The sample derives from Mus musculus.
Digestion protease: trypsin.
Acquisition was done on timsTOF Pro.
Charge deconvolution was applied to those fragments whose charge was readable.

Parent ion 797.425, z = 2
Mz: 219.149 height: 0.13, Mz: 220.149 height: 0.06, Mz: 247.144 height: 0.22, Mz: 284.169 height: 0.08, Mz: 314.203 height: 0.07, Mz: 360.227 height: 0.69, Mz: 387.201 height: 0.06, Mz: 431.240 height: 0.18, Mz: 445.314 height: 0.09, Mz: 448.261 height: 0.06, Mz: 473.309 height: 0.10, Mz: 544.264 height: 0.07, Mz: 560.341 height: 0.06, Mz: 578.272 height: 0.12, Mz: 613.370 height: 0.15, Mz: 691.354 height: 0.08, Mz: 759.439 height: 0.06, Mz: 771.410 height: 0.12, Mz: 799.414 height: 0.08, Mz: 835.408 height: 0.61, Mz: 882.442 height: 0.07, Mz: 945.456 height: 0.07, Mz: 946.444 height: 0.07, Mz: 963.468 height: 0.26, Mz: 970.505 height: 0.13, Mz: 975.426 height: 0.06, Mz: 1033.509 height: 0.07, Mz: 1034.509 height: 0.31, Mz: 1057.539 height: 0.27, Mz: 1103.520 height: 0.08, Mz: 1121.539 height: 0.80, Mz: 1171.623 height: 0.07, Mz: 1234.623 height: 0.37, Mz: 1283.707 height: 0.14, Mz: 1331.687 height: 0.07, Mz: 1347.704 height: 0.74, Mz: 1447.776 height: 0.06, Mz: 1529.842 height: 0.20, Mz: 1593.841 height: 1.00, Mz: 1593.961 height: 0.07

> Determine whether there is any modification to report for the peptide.
Modified: yes (oxidation on M11).

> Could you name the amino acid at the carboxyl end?
That is lysine (K).

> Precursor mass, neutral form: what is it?
It is 1592.835 Da, since (m/z − 1.00728) × 2 gives that value.

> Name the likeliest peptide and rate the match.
{"FVLLSAQGSLM(ox)FHK": 0.99}

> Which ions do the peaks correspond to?
y2 284.169
y3 431.240
y4 578.272
y5 691.354
y7 835.408
y8 963.468
y9 1034.509
y10 1121.539
y11 1234.623
y12 1347.704
b2 247.144
b3 360.227
b4 473.309
b5 560.341
b7 759.439
y7-CH4SO 771.410
y8-H2O 945.456
y8-NH3 946.444
y9-CH4SO 970.505
y10-CH4SO 1057.539
y10-H2O 1103.520
y12-CH4SO 1283.707
b6-H2O 613.370
a2 219.149
a4 445.314
precursor 1593.841

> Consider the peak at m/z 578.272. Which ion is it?
The annotation at m/z 578.272 is y4, which stands for the last 4 residues (MFHK), charge 1+.

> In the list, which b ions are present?
b2, b3, b4, b5 and b7.

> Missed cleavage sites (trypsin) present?
There are none.